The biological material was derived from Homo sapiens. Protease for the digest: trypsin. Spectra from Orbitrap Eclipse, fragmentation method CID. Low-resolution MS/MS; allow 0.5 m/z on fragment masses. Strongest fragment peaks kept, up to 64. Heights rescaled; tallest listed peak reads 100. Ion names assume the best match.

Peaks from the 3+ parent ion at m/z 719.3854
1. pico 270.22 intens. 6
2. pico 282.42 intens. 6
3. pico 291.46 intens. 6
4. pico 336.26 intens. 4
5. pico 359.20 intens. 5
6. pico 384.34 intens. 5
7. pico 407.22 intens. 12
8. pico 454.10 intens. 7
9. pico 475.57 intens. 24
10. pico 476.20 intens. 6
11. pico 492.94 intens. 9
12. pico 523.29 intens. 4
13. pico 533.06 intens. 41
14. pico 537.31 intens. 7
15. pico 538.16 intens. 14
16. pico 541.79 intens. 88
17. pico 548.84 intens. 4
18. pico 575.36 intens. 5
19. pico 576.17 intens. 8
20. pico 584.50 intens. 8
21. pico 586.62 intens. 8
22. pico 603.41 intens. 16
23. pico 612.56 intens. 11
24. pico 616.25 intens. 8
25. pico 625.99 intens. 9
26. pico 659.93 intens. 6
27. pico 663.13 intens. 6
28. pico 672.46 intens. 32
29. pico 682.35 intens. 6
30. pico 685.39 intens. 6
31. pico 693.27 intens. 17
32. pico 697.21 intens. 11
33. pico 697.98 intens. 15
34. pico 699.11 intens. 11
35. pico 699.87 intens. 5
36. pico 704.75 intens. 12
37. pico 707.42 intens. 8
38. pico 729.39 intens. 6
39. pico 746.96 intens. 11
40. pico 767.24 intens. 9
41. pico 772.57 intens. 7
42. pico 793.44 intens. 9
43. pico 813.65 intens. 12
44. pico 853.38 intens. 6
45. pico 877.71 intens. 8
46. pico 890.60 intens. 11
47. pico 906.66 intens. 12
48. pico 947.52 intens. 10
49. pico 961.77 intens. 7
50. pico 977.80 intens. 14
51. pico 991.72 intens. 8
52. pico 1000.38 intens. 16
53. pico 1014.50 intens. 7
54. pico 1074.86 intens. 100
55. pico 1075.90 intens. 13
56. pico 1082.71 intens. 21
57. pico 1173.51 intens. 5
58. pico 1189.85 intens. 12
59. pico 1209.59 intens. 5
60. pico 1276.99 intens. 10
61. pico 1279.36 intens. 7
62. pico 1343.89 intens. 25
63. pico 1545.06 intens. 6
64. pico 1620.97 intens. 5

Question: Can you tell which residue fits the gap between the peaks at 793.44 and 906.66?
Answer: Here the gap is 113.22, a match for leucine or isoleucine (L/I) with its residue mass of 113.08.

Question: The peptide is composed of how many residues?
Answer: 17 residues in total.

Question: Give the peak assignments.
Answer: y6 = 793.44, y7 = 906.66, y7(2+) = 454.10, y8 = 977.80, y9 = 1074.86, y9(2+) = 538.16, y10 = 1189.85, y12 = 1343.89, y12(2+) = 672.46, y14 = 1545.06, b2 = 475.57, b3 = 612.56, b5 = 813.65, b8 = 1082.71, b8(2+) = 541.79, b10(2+) = 625.99, b16(2+) = 991.72, y10-H2O(2+) = 586.62, b8-H2O(2+) = 533.06, a3 = 584.50, y9 M+1 = 1075.90

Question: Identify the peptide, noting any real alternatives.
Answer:
  [TMTpro]-AVHSNPGDPALW[Dioxidation]SLLSR | strong, 90%

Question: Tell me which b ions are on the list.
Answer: b2, b3, b5, b8, b10 and b16.

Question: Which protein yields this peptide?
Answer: Superkiller complex protein 3 (SKIC3, Q6PGP7), residues 1185 to 1201.